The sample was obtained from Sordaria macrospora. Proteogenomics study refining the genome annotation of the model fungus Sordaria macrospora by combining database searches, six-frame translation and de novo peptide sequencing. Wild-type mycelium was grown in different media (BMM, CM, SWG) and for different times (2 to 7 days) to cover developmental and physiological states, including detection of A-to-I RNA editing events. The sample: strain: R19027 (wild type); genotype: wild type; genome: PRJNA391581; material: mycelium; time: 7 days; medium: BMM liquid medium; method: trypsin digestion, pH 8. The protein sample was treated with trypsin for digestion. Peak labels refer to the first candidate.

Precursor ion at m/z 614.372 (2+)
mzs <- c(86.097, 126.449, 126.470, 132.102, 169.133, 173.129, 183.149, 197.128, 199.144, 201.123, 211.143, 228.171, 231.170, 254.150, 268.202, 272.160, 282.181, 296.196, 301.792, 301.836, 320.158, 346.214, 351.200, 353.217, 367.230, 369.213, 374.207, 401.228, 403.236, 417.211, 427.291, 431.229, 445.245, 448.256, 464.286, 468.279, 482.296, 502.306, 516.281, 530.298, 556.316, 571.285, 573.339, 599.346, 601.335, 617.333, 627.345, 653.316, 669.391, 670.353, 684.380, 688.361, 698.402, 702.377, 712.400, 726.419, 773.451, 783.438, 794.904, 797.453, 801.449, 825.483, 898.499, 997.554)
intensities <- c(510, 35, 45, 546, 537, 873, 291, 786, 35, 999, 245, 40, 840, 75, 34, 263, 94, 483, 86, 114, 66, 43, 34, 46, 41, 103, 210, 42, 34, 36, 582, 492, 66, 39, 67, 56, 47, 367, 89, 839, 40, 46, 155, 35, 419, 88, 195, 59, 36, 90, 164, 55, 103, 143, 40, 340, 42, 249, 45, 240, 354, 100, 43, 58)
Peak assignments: 132.10 [y1], 231.17 [y2], 427.29 [y4], 201.12 [b2], 272.16 [b3], 369.21 [b4], 482.30 [b5], 702.38 [b7], 801.45 [b8], 898.50 [b9], 254.15 [b3-H2O], 351.20 [b4-H2O], 464.29 [b5-H2O], 627.35 [b6-H2O], 783.44 [b8-H2O], 173.13 [a2], 773.45 [a8], 169.13 [internal-VP-CO], 183.15 [internal-PI-CO], 197.13 [internal-VP], 199.14 [internal-VV], 211.14 [internal-PI], 282.18 [internal-IAP], 296.20 [internal-VPV], 320.16 [internal-YGV], 353.22 [internal-GVPV], 374.21 [internal-PIY], 417.21 [internal-YGVP], 431.23 [internal-PIYG], 445.25 [internal-APIY], 530.30 [internal-PIYGV], 86.10 [L/I immonium]
Interpretation: SIAPIYGVPVVL - 99%
Elemental formula: C60H98N12O15
Bonds covered: 9 of 11
Protein: Fructose-bisphosphate aldolase (SMACR_08213, A0A8S8ZDL3)
Organism: Sordaria macrospora
Neutral mass: 1226.729 Da
Residues the ladder does not order: S1-I2, Y6-G7